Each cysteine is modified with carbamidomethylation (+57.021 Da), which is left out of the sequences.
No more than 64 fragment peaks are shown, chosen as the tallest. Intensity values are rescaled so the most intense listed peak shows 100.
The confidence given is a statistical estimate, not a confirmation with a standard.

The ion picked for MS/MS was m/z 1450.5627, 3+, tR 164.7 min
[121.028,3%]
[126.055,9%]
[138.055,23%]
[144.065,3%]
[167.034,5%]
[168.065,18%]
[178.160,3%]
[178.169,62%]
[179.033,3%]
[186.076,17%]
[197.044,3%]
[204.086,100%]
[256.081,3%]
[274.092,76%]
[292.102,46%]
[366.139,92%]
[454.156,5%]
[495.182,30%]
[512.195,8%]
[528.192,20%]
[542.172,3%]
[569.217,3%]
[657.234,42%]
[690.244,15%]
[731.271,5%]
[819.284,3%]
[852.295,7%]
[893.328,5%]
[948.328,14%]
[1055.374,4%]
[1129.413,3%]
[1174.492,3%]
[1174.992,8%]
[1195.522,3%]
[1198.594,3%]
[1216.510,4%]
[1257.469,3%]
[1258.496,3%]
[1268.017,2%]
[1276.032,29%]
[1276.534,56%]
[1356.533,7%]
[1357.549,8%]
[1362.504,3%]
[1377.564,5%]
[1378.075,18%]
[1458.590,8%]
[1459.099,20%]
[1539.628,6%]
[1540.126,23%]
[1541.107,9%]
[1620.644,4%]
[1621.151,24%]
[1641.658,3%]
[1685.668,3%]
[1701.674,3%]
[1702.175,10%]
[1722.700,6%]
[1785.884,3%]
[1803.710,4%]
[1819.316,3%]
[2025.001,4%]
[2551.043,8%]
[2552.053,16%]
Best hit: DEGDYFCELQVSGANPMSSNK, glycosylated (about 2002 Da of glycan, composition uncertain), probable
Fragment annotation: b9 at 1129.413, b10 +Q at 1257.469, b11 +V at 1356.533, b15 at 1685.668, HexNAc fragment at 138.055, HexNAc fragment at 144.065, HexNAc-2H2O at 168.065, HexNAc-H2O at 186.076, HexNAc at 204.086, NeuAc-H2O at 274.092, NeuAc at 292.102, HexHexNAc at 366.139, Hex2HexNAc at 528.192, HexHexNAcNeuAc at 657.234, Y0++ at 1174.492, Y1++ at 1276.032, Y2++ at 1377.564, Y3++ at 1458.590, Y4++ at 1539.628, Y5++ at 1620.644, Y1 at 2551.043, Y0++ isotope at 1174.992, Y1++ isotope at 1276.534, Y3++ isotope at 1459.099, Y1 isotope at 2552.053

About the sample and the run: Sample details: organism: Mus musculus; material: brain; treatment: untreated; extract: C18 desalting, MAX then HILIC glycopeptide enrichment. Digestion was done with trypsin. Acquired on Orbitrap Fusion Lumos with HCD.